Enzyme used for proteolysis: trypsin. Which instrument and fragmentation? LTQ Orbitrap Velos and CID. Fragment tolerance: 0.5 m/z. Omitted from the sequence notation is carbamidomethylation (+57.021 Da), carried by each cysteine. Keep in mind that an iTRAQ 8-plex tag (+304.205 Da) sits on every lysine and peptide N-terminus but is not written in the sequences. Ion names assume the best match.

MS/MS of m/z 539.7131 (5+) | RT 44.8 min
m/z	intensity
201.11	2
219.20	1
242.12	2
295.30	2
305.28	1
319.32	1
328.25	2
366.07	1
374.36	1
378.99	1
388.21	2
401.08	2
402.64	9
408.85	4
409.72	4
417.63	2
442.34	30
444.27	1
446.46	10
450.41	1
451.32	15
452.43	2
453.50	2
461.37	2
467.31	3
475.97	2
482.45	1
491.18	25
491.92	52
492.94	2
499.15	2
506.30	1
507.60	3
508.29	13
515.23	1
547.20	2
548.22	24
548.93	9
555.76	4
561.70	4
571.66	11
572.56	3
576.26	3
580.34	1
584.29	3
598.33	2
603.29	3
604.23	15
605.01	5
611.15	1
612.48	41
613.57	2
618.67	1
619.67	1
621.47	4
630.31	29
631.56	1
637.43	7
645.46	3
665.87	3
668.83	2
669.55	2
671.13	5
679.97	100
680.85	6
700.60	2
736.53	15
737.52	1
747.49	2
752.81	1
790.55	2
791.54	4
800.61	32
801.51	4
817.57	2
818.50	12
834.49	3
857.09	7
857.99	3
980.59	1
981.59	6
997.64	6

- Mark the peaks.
  b9^2 or y12^3 679.97
y3^2 491.92
y5^2 612.48
b11^2 800.61
y2^2 442.34
b8^2 or a3 630.31
y4^2 548.22
b10^2 736.53
y1 451.32
b6^2 508.29
b12^2 857.09
y1+i 452.43

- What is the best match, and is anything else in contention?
  DHTLEDEDVIQIVKK
Match confidence: 0.99

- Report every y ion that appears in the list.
  y1, y2, y3, y4 and y5.